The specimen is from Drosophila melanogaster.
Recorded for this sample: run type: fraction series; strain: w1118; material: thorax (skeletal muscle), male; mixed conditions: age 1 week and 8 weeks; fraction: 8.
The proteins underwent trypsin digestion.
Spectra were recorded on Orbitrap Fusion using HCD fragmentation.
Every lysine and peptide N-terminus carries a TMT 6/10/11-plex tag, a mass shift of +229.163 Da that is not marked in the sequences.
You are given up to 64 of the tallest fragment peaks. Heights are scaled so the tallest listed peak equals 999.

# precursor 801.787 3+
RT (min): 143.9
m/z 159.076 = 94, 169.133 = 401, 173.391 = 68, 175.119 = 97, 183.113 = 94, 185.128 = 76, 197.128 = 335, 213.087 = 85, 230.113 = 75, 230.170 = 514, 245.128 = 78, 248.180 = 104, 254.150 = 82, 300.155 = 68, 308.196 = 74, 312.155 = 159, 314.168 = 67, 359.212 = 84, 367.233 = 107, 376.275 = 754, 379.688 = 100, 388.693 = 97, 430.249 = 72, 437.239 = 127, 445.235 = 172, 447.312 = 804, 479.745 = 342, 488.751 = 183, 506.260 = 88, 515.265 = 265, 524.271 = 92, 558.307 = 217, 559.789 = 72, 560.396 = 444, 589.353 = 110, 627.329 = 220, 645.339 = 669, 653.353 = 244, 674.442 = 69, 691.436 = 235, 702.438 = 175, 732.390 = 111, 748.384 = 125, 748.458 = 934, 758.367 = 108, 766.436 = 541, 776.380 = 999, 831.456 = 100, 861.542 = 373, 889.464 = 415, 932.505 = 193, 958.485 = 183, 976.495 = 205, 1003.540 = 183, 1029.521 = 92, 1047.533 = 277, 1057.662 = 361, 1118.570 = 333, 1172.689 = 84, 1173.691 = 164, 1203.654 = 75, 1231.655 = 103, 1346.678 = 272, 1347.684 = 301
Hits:
  EAQSMISAAIDPVIGMLAK (prob. 99%)
PTMs: only the fixed ones; Molecular formula: C100[13C]8H185N23[15N]2O31S2; Monoisotopic mass: 2402.3319 Da; Intensity explained: 72%; Bond coverage: 17 of 18; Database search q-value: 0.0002; Protein: Splicing factor SRp54 (Srp54, O61646)
Peak identities:
m/z 159.076 = 94 <internal SA>, 169.133 = 401 <internal PV-CO>, 173.391 = 68 <?>, 175.119 = 97 <?>, 183.113 = 94 <?>, 185.128 = 76 <internal AI>, 197.128 = 335 <internal PV>, 213.087 = 85 <internal DP>, 230.113 = 75 <internal SAA>, 230.170 = 514 <tag ion>, 245.128 = 78 <?>, 248.180 = 104 <?>, 254.150 = 82 <?>, 300.155 = 68 <internal AID>, 308.196 = 74 <?>, 312.155 = 159 <internal DPV>, 314.168 = 67 <?>, 359.212 = 84 <b1>, 367.233 = 107 <internal PVIG>, 376.275 = 754 <y1>, 379.688 = 100 <?>, 388.693 = 97 <?>, 430.249 = 72 <b2>, 437.239 = 127 <?>, 445.235 = 172 <?>, 447.312 = 804 <y2>, 479.745 = 342 <?>, 488.751 = 183 <?>, 506.260 = 88 <?>, 515.265 = 265 <?>, 524.271 = 92 <?>, 558.307 = 217 <b3>, 559.789 = 72 <?>, 560.396 = 444 <y3>, 589.353 = 110 <?>, 627.329 = 220 <b4-H2O>, 645.339 = 669 <b4>, 653.353 = 244 <?>, 674.442 = 69 <?>, 691.436 = 235 <y4>, 702.438 = 175 <?>, 732.390 = 111 <?>, 748.384 = 125 <a5>, 748.458 = 934 <y5>, 758.367 = 108 <b5-H2O>, 766.436 = 541 <?>, 776.380 = 999 <b5>, 831.456 = 100 <?>, 861.542 = 373 <y6>, 889.464 = 415 <b6>, 932.505 = 193 <?>, 958.485 = 183 <b7-H2O>, 976.495 = 205 <b7>, 1003.540 = 183 <?>, 1029.521 = 92 <b8-H2O>, 1047.533 = 277 <b8>, 1057.662 = 361 <y8>, 1118.570 = 333 <b9>, 1172.689 = 84 <y9>, 1173.691 = 164 <?>, 1203.654 = 75 <a10>, 1231.655 = 103 <b10>, 1346.678 = 272 <b11>, 1347.684 = 301 <b11 isotope>